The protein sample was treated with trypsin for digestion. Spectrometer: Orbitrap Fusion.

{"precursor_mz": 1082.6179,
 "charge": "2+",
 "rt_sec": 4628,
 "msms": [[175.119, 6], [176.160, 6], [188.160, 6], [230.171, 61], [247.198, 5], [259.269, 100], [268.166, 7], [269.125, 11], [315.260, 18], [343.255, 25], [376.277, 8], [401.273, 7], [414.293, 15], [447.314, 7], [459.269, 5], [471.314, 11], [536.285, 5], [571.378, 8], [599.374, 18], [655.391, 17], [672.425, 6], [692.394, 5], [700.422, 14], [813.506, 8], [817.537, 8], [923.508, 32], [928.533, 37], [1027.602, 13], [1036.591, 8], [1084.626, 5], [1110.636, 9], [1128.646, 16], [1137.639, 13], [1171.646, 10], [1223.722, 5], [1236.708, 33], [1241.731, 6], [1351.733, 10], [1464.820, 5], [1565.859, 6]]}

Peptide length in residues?
20 amino acid residues.

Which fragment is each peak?
* 175.119 = y1 +R
* 459.269 = y5
* 655.391 = y7 +PV
* 923.508 = y10 +PGN
* 1036.591 = y11 +L
* 1137.639 = y12 +T
* 1236.708 = y13 +V
* 1351.733 = y14 +D
* 1464.820 = y15 +I
* 1565.859 = y16 +T
* 343.255 = b1 +(tmt)-L
* 414.293 = b2 +A
* 471.314 = b3 +G
* 599.374 = b4 +Q
* 700.422 = b5 +T
* 813.506 = b6 +I
* 928.533 = b7 +D
* 1027.602 = b8 +V
* 1128.646 = b9 +T
* 1241.731 = b10 +L
* 1110.636 = b9-H2O
* 1223.722 = b10-H2O
* 315.260 = a1
* 571.378 = a4
* 672.425 = a5
* 268.166 = int LPG
* 269.125 = int PGN
* 536.285 = int PGNPVA
* 230.171 = intact tag

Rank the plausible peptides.
1) (tmt)-LAGQTIDVTLPGNPVAVGGR, probability 0.99

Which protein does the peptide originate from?
Phenylalanine--tRNA ligase alpha subunit (pheS, P17921), residues 88 to 107.

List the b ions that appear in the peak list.
b1, b2, b3, b4, b5, b6, b7, b8, b9 and b10.